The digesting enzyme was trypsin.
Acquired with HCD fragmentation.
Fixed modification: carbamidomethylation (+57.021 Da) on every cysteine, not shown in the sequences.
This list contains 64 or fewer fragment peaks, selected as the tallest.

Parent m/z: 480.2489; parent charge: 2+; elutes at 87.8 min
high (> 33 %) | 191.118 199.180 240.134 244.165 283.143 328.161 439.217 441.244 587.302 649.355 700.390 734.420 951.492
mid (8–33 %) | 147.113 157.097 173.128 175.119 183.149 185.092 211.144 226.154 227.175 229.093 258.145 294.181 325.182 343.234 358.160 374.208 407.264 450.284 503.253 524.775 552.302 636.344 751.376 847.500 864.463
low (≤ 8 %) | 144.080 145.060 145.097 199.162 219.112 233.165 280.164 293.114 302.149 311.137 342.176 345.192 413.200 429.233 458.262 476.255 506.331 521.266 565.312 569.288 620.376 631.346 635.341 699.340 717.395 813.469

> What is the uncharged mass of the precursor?
The m/z less the proton mass (1.00728), all multiplied by 2, is 958.483 Da.

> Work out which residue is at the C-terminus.
K, lysine.

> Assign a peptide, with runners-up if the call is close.
YFPLYEK (95%)

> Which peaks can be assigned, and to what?
y1 147.113; y2-H2O 258.145; a2 283.143; b2 311.137; y5++ 325.182; y3 439.217; y4 552.302; y5-H2O 631.346; y5 649.355

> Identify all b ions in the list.
b2.

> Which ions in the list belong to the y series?
y1, y3, y4 and y5.

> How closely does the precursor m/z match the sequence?
That is an error of +3.4 ppm, since the calculated m/z is 480.2473.